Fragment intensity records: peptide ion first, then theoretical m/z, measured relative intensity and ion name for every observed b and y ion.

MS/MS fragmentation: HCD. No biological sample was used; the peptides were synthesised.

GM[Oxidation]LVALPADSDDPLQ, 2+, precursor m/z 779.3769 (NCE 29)
147.08	406	y1
205.06	173	b2
260.16	68	y2
318.15	298	b3
357.21	379	y3
417.22	104	b4
472.24	77	y4
488.25	239	b5
601.34	350	b6
674.30	36	y6
698.39	10	b7
769.43	18	b8
789.33	31	y7
860.36	17	y8
957.42	999	y9
971.49	8	b10
1070.50	114	y10
1141.54	48	y11
1201.54	47	b12
1298.59	30	b13
1411.68	48	b14

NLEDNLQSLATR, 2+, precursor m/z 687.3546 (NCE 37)
175.12	407	y1
228.13	305	b2
276.17	97	y2
347.20	255	y3
357.18	174	b3
460.29	171	y4
472.20	122	b4
547.32	559	y5
675.38	674	y6
788.46	341	y7
902.51	525	y8
1017.53	769	y9
1146.57	999	y10

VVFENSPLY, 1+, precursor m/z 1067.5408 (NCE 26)
199.14	68	b2
295.17	49	y2
346.21	110	b3
392.22	999	y3
475.26	178	b4
479.25	400	y4
589.30	183	b5
593.29	135	y5
676.33	894	b6
722.34	72	y6
773.38	75	b7
869.40	415	y7
886.47	180	b8
968.47	11	y8

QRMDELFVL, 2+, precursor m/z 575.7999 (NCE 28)
132.10	177	y1
231.17	201	y2
285.17	6	b2
387.18	56	b6^2
460.72	74	b7^2
510.25	11	b8^2
531.23	26	b4
660.28	70	b5
773.36	463	b6
920.43	999	b7
1019.50	141	b8

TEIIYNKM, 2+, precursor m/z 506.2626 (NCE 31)
150.06	41	y1
231.10	999	b2
278.15	199	y2
334.68	13	y5^2
344.18	207	b3
392.20	205	y3
457.27	19	b4
555.26	345	y4
620.33	4	b5
668.34	288	y5
781.43	281	y6
910.47	18	y7

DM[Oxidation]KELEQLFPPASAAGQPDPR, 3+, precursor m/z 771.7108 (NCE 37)
175.12	157	y1
263.07	28	b2
272.17	999	y2
484.25	26	y4
502.24	25	b8^2
520.21	20	b4
582.29	73	y12^2
633.29	35	b5
669.33	37	y6
740.37	46	y7
890.39	50	b7
898.44	74	y9
969.47	31	y10
1003.48	23	b8
1066.53	95	y11
1163.58	107	y12

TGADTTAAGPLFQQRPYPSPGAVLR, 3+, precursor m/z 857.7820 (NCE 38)
159.08	598	b2
175.12	576	y1
230.11	256	b3
288.20	71	y2
345.14	403	b4
446.19	82	b5
606.85	55	y11^2
612.38	162	y6
670.88	61	y12^2
699.41	28	y7
734.90	77	y13^2
796.47	230	y8
808.44	139	y14^2
913.51	421	y16^2
942.02	999	y17^2
959.53	45	y9
977.54	973	y18^2
1013.06	612	y19^2
1056.58	535	y10
1063.58	318	y20^2
1114.10	186	y21^2
1171.62	138	y22^2

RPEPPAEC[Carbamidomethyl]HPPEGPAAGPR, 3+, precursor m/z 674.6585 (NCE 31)
175.12	46	y1
254.16	44	b2
383.20	68	b3
426.22	86	y9^2
474.75	999	y10^2
537.74	150	b9^2
543.28	26	y11^2
586.27	37	b10^2
623.29	47	y12^2
625.34	72	y7
648.35	36	b6
699.32	41	b12^2
754.38	26	y8
777.39	125	b7
811.87	21	b15^2
820.39	88	y16^2
847.39	38	b16^2
851.44	239	y9
933.43	33	y18^2
937.42	220	b8
948.49	361	y10
1074.48	295	b9

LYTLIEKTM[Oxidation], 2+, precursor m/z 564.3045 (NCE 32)
166.05	964	y1
267.10	528	y2
277.15	528	b2
378.20	331	b3
395.20	464	y3
524.24	735	y4
637.32	999	y5
750.41	383	y6
851.45	706	y7
1014.52	69	y8

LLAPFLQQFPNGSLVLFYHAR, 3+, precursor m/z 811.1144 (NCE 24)
175.12	118	y1
227.18	707	b2
246.16	88	y2
298.21	465	b3
403.72	136	y6^2
453.25	99	y7^2
509.80	100	y8^2
542.33	122	b5
546.28	179	y4
655.42	219	b6
687.37	611	y12^2
693.35	484	y5
760.90	421	y13^2
806.43	571	y6
824.93	187	y14^2
888.96	331	y15^2
905.50	308	y7
911.53	146	b8
945.50	312	y16^2
1058.60	117	b9
1067.57	999	y18^2
1103.08	446	y19^2
1373.73	162	y12